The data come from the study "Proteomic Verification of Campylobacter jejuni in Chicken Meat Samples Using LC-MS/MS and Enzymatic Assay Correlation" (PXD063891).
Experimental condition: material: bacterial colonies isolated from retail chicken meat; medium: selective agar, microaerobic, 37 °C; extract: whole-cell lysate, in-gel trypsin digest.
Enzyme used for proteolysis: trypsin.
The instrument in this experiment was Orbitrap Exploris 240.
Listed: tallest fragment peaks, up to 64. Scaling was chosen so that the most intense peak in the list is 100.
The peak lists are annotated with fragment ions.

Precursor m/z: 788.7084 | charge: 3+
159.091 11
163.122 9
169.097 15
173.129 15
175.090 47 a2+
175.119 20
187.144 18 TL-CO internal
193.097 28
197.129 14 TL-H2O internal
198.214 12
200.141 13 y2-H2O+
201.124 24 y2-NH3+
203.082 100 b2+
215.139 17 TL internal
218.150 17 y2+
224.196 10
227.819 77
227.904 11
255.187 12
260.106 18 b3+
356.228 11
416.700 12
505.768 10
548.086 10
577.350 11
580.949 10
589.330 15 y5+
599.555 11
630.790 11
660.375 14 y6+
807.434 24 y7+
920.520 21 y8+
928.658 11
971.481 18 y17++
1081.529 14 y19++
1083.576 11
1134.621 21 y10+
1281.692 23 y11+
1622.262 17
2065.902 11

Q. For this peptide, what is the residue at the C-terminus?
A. Lysine, i.e. K.

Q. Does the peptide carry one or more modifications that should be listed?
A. None to report.

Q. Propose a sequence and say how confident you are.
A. AMGYSEDDTLFDVLFANKEAK
Posterior probability: 0.99

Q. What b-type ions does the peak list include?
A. b2 and b3.

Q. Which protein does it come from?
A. Periplasmic nitrate reductase (napA, Q9PPD9), residues 639 to 659.

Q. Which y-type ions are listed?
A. y2, y5, y6, y7, y8, y10, y11, y17 and y19.